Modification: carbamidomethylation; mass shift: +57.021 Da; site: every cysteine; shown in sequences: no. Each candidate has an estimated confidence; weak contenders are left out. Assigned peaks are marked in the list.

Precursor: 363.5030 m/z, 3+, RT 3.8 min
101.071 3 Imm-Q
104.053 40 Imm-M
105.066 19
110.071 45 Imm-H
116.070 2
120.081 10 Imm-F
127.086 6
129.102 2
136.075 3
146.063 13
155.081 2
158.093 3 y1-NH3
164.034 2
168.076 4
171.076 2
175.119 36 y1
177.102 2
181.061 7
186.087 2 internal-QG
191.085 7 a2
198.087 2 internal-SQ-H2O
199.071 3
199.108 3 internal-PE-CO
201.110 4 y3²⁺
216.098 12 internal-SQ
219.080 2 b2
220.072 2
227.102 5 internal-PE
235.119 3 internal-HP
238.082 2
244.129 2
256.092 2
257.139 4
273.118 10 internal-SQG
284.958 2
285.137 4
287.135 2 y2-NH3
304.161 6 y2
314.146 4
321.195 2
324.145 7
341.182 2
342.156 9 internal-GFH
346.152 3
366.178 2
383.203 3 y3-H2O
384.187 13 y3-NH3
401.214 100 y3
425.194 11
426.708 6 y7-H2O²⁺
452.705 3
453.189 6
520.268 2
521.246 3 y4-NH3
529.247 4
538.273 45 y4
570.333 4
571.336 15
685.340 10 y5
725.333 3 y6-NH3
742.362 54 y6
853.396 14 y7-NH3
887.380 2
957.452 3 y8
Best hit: MSQGFHPER
Confidence in the match: secure
Close rivals: none close
Elemental formula: C46H69N15O14S; Matched intensity: 75%; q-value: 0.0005; Observed mass: 1087.487 Da; Residues whose order the peaks leave open: none

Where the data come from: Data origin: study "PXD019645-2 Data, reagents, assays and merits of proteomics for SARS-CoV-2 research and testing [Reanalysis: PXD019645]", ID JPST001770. The digestion used trypsin. Mass spectrometer: Orbitrap Fusion Lumos.